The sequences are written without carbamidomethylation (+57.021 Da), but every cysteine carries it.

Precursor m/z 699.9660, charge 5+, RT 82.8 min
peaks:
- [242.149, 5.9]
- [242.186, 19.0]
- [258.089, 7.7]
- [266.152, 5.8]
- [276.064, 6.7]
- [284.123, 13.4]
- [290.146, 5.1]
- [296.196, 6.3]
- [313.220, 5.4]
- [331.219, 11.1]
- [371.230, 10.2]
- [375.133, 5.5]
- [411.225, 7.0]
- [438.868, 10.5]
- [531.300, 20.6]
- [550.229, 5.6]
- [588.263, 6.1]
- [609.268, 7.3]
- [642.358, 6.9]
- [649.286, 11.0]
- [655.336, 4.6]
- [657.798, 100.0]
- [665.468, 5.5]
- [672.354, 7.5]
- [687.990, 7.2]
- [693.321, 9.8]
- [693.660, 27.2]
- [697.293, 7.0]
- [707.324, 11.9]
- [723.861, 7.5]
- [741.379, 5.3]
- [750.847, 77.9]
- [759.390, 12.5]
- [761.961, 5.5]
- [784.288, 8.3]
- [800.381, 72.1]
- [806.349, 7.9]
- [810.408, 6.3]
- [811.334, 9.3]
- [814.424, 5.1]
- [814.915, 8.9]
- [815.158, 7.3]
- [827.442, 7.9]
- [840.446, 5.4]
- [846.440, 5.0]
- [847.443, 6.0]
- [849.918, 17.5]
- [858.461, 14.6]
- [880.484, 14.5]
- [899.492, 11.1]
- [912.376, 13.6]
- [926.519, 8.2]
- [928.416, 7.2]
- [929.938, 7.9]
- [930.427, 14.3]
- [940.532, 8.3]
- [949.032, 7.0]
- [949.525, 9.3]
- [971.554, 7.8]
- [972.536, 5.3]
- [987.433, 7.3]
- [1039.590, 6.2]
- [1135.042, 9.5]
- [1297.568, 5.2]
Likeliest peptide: LKETAESVLKKPVVDCVVSVPCFYTDAERR (near certain)
Modified residues: only the fixed ones | Calculated monoisotopic mass: 3494.7902 Da | Matched intensity: 66% | Protein: Heat shock 70 kDa protein 4 (HSPA4, P34932)
What each peak is: 242.186 [b2]; 258.089 [int PC]; 266.152 [y4++]; 276.064 [int DC]; 296.196 [int PVV]; 331.219 [y2]; 371.230 [b3]; 375.133 [int VDC]; 411.225 [int PVVD]; 438.868 [y10+++]; 531.300 [y4]; 609.268 [y9++]; 649.286 [y10-NH3++]; 655.336 [b6-NH3]; 657.798 [y10++]; 672.354 [b6]; 707.324 [y11++]; 741.379 [b7-H2O]; 750.847 [y12++]; 759.390 [b7]; 761.961 [b14++]; 800.381 [y13++]; 840.446 [b8-H2O]; 849.918 [y14++]; 858.461 [b8]; 899.492 [b16++]; 929.938 [y15++]; 949.032 [b17++]; 971.554 [b9]; 987.433 [y16++]; 1135.042 [y19++]; 1297.568 [y10-NH3]

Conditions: Material from Homo sapiens was analysed. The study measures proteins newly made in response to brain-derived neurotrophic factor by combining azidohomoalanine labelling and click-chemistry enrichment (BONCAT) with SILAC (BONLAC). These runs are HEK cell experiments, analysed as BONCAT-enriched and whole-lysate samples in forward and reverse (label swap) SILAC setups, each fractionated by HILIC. Experimental condition: material: cultured cells; fraction: HILIC fraction 14. Proteins were digested with trypsin. The data were collected using HCD fragmentation.